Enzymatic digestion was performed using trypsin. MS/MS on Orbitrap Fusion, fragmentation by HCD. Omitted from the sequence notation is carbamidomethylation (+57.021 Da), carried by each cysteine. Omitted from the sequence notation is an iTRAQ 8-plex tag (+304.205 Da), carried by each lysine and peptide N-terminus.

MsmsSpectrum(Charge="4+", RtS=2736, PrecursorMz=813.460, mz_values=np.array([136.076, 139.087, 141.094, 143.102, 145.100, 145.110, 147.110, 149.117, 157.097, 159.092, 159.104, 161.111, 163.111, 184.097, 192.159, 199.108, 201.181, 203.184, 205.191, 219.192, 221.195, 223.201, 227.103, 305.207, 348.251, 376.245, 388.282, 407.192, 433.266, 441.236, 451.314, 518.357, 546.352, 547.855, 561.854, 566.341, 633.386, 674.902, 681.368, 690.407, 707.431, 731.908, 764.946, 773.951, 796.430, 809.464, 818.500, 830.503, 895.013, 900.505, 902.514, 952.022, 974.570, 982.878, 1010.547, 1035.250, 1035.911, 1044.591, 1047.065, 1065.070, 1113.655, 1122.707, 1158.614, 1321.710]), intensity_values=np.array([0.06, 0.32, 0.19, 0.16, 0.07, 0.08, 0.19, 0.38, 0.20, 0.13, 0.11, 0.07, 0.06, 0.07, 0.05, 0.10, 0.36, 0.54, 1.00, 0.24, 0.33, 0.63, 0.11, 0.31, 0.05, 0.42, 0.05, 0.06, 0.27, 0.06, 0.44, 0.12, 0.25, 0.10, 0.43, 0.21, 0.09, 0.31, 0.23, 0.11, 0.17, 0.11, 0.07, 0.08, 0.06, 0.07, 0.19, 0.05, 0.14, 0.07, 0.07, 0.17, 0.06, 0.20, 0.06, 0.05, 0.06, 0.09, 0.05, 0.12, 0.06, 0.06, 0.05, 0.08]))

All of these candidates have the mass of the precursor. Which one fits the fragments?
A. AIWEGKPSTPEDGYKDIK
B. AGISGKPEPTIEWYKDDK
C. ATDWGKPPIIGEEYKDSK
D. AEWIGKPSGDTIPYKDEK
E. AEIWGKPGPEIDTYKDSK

Option: B; peptide: AGISGKPEPTIEWYKDDK. Matched ions (b and y): 2 for A, 20 for B, 2 for C, 2 for D and 3 for E.

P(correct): 99%
Fragment ions: Imm-Y at 136.08; Imm-W at 159.09; a_1 at 348.25; b_1 at 376.25; b_2 at 433.27; y_1 at 451.31; a_3 at 518.36; b_3 at 546.35; b_6^2+ at 561.85; y_2 at 566.34; b_4 at 633.39; b_8^2+ at 674.90; y_3 at 681.37; b_5 at 690.41; y_6^2+ at 731.91; b_10-H2O^2+ at 764.95; b_10^2+ at 773.95; y_7^2+ at 796.43; b_11^2+ at 830.50; b_12^2+ at 895.01; y_15^3+ at 902.51; y_10^2+ at 952.02; y_12^2+ at 1065.07; y_4 at 1113.66; b_6 at 1122.71